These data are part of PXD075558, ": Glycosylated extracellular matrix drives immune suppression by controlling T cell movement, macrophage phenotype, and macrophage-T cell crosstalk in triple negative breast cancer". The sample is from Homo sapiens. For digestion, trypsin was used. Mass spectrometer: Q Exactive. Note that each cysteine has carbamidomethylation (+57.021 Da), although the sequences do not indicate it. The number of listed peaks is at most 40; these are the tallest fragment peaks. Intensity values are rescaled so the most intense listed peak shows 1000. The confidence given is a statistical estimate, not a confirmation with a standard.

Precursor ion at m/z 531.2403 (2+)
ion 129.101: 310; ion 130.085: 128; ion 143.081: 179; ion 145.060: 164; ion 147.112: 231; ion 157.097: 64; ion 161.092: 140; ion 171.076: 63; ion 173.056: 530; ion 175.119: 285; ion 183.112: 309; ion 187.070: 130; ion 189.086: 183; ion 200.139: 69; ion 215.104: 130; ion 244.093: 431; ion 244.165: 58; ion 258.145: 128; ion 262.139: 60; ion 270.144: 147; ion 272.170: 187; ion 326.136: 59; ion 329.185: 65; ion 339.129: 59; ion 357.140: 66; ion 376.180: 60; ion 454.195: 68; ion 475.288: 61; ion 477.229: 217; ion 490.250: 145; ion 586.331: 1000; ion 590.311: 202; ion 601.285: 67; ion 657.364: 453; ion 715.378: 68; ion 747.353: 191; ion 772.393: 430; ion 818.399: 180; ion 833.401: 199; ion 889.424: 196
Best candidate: (+43.01)-EAAEQDVEK
Probability correct: 90%
Elemental formula: C42H68N12O20
Calculated mass: 1060.4673 Da
Explained intensity: 35%
Bonds covered: 5 of 8
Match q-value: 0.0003
Neutral mass: 1060.466 Da
Order not shown by the fragments: E4-Q5, D6-E8
Interpreted peaks: 129.10 -> y1-H2O; 130.09 -> y1-NH3; 145.06 -> a1; 147.11 -> y1; 173.06 -> b1; 244.09 -> b2; 258.15 -> y2-H2O; 490.25 -> y4; 601.29 -> y5-NH3; 747.35 -> y6; 818.40 -> y7; 889.42 -> y8